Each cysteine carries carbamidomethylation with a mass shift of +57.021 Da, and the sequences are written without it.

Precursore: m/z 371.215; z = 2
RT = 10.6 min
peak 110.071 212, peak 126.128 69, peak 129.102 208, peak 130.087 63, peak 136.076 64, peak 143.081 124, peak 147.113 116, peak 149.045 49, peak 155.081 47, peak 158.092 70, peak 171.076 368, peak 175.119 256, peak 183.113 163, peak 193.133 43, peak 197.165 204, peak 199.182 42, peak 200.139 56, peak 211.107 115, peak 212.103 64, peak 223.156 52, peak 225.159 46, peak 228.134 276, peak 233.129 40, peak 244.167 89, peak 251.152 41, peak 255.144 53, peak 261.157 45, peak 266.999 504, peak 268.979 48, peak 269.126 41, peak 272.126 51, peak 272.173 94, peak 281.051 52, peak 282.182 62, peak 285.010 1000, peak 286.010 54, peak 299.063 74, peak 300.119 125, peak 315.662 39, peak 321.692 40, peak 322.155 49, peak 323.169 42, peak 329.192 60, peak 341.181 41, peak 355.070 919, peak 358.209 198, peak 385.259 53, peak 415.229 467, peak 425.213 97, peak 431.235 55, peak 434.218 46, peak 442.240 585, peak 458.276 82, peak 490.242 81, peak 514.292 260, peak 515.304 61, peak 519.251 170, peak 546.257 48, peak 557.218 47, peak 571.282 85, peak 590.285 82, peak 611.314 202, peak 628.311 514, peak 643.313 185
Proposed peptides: {"LNVGPNK": 0.99}
Molecular formula: C32H56N10O10
Share of listed intensity explained: 19%
Backbone bonds with an ion: 5 of 6
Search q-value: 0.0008
Protein: Collagen alpha-3(VI) chain (COL6A3, E1BB91)
Taxon: Bos taurus
Measured neutral mass: 740.415 Da
Assigned peaks: y4 = 415.229, b2 = 228.134, y1-H2O = 129.102, y6-NH3 = 611.314, y3 = 358.209, y1 = 147.113, b2-NH3 = 211.107, y1-NH3 = 130.087, a2 = 200.139, y2 = 261.157, y3-NH3 = 341.181

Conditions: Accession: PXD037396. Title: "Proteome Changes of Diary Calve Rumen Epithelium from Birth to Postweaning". Organism(s): Bos taurus. Recorded for this sample: strain: Holstein; material: rumen epithelium. Enzyme used for proteolysis: trypsin. Instrument = Q Exactive HF; fragmentation = HCD.